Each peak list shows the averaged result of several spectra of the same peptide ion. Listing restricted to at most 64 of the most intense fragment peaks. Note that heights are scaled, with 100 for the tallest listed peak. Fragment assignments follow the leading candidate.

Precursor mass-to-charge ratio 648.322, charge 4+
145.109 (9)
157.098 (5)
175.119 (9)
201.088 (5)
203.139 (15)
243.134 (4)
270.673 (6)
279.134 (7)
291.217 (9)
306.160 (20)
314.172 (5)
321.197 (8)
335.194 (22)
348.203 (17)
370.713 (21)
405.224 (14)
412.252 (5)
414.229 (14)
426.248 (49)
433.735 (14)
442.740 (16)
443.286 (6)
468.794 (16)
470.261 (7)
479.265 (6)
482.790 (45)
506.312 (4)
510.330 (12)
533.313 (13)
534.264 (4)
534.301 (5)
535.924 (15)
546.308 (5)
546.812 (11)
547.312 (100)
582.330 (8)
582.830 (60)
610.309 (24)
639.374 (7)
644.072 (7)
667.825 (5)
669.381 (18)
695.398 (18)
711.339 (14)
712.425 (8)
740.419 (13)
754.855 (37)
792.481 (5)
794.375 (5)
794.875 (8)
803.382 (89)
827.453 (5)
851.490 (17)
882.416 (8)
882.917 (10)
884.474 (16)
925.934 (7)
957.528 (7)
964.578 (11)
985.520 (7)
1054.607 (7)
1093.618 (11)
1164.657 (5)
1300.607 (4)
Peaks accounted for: y1 (175.119), y2 (306.160), y10++ (610.309), y11++ (667.825), y12++ (711.339), y13++ (754.855), y14++ (803.382), y14+++ (535.924), y16++ (882.416), y17++ (925.934), b3 (443.286), b4++ (270.673), b5 (669.381), b5++ (335.194), b6 (740.419), b6++ (370.713), b7 (827.453), b7++ (414.229), b8 (884.474), b8++ (442.740), b9 (985.520), y14-H2O++ (794.375), y14-NH3++ (794.875), b7-H2O++ (405.224), b8-H2O++ (433.735), a6 (712.425), a9 (957.528), p-NH3++++ (644.072), internal EA (201.088), internal LE (243.134), whole tag (145.109), y16++ 13C (882.917)
Candidates, best first:
1. (itraq4)-RAAPEASGTPSSDAVSRLEEEMR - high
Formula: C102[13C]3H176N33[15N]O40S | Share of listed intensity explained: 48%

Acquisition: The sample under study is from Plasmodium falciparum. Fragmentation = HCD.